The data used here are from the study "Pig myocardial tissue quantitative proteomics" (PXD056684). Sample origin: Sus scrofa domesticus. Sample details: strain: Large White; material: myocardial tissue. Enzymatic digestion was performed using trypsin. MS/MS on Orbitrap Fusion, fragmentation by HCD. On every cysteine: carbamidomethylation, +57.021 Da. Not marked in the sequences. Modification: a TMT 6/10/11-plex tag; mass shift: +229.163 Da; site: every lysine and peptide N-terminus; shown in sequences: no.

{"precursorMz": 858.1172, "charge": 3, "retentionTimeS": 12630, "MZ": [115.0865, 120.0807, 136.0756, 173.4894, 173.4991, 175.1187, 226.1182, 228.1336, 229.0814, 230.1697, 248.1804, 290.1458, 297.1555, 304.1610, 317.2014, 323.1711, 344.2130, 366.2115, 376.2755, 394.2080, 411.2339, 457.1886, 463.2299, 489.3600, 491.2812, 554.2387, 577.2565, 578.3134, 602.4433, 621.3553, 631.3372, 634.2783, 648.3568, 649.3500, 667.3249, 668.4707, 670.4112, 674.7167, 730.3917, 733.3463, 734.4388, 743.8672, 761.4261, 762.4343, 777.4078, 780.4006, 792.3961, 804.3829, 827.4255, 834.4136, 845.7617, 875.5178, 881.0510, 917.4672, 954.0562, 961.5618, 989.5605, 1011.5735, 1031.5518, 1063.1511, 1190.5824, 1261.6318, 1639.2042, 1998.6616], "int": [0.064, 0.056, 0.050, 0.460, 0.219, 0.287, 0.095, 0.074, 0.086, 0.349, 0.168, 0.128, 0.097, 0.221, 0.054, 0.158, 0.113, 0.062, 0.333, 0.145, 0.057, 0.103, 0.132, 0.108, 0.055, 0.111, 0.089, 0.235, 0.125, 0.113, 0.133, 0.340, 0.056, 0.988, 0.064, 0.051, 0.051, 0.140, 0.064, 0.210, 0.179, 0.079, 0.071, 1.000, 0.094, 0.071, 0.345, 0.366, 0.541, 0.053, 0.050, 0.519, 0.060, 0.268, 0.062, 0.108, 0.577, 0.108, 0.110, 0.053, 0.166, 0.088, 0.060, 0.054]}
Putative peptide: NFSAIINPPQACILAVGASEDR (99%)
Mods: only the fixed ones
Calculated mass: 2571.3318 Da
Matched intensity: 66%
Bonds covered: 16 of 21
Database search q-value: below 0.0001
Observed mass: 2571.330 Da
Order not fixed by the main ion series: P9-A11, C12-I13, A18-E20
Peak identities: imm. F (120.0807), y1 (175.1187), int(PQ) (226.1182), int(IN) (228.1336), tag ion (230.1697), y2 (290.1458), int(PQA) (297.1555), int(PPQ) (323.1711), b1 (344.2130), int(PPQA) (394.2080), int(PQAC) (457.1886), b2 (491.2812), int(PPQAC) (554.2387), y5 (577.2565), b3 (578.3134), a4 (621.3553), b4-H2O (631.3372), y6 (634.2783), b4 (649.3500), int(PPQACI) (667.3249), y7 (733.3463), a5 (734.4388), y14++ (743.8672), b5 (762.4343), y15++ (792.3961), y8 (804.3829), b6 (875.5178), y9 (917.4672), a7 (961.5618), b7 (989.5605), y11 (1190.5824)